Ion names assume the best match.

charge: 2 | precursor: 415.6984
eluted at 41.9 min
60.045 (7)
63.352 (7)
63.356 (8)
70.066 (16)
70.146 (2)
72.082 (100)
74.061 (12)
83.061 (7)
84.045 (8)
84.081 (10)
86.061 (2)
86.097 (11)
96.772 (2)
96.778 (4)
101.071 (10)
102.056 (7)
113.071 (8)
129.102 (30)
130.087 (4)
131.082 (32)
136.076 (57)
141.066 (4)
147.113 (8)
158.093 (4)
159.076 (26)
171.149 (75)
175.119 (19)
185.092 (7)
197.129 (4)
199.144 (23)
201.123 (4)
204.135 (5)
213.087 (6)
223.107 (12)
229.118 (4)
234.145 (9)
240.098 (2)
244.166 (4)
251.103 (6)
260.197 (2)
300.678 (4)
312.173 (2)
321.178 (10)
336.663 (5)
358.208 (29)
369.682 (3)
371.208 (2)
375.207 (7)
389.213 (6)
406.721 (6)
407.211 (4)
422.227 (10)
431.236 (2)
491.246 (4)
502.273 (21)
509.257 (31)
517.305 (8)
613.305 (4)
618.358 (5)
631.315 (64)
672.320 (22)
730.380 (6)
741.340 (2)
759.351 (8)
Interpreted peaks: 147.113 y1; 234.145 y2; 321.178 y3; 422.227 y4; 509.257 y5; 672.320 y6; 336.663 y6^2+; 759.351 y7; 159.076 b2; 129.102 y1-H2O; 130.087 y1-NH3; 491.246 y5-H2O; 741.340 y7-H2O; 141.066 b2-H2O; 131.082 a2; 60.045 immonium S; 74.061 immonium T; 84.081 immonium K-NH3; 136.076 immonium Y
Candidate sequences:
1. ASYSTSSK, very high
Mods: none; Molecular formula: C34H55N9O15; Calculated mass: 829.3818 Da; Mass error: +0.6 ppm; Intensity explained: 35%; Bonds covered: 7 of 7; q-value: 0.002; Specificity: one end was not made by the enzyme; Residues the ladder does not order: none

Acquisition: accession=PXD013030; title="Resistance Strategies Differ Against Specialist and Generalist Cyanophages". Sample details: organism: Synechococcus; treatment: cyanophage infection. Digestion enzyme: trypsin. How were the spectra acquired? On Q Exactive, using HCD.